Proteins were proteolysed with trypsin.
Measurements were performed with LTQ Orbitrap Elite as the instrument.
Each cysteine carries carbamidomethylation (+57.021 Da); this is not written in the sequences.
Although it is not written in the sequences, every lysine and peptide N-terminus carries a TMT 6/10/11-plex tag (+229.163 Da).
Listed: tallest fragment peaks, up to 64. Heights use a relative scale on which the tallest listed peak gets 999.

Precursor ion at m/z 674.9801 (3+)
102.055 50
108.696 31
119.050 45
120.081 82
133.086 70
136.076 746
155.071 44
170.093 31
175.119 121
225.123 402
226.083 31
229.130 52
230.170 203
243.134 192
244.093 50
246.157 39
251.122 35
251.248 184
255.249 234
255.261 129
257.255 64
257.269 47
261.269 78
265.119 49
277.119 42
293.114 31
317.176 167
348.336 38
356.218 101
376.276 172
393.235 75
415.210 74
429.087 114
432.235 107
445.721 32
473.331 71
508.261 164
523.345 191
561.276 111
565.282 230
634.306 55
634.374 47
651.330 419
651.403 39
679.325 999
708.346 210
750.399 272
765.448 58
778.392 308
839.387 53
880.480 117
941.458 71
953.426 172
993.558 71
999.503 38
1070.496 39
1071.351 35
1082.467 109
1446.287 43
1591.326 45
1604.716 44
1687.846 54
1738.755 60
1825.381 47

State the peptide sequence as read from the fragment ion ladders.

The neutral mass of the precursor (m/z 674.9801, 3+) is 2021.918 Da.

For the y series, read from the C-terminus and start from water plus a proton (19.018):
y1 175.119: +156.101 = R
y2 246.157: +71.038 = A
y3 432.235: +186.078 = W
y4 561.276: +129.041 = E
y5 708.346: +147.070 = F
y6 839.387: +131.041 = M
y7 953.426: +114.039 = N
y8 1082.467: +129.041 = E
What remains between the final y ion and the whole peptide (MH+)? 940.46 = unidentified residues

b ions, from the N-terminus, starting at a proton (1.007):
b1 393.235: +392.228 = Y with the terminal +229.16
b2 508.261: +115.026 = D
b3 565.282: +57.021 = G
b4 679.325: +114.043 = N
b5 778.392: +99.067 = V
b6 941.458: +163.066 = Y
b7 1070.496: +129.038 = E

The spectrum is assigned to YDGNVYENMFEWAR, calculated mass 2021.914 Da.

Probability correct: 99%
Fragment assignments:
m/z 679.325: b4
m/z 136.076: imm Y
m/z 651.330: a4
m/z 778.392: b5
m/z 750.399: a5
m/z 565.282: b3
m/z 708.346: y5
m/z 230.170: tag ion
m/z 953.426: y7
m/z 508.261: b2
m/z 175.119: y1
m/z 561.276: y4
m/z 1082.467: y8
m/z 432.235: y3
m/z 120.081: imm F
m/z 393.235: b1
m/z 415.210: y3-NH3
m/z 941.458: b6
m/z 839.387: y6
m/z 229.130: y2-NH3
m/z 102.055: imm E
m/z 244.093: int. EN
m/z 265.119: int. YE-CO
m/z 277.119: int. FE
m/z 246.157: y2
m/z 1070.496: b7
m/z 293.114: int. YE
m/z 226.083: int. EN-H2O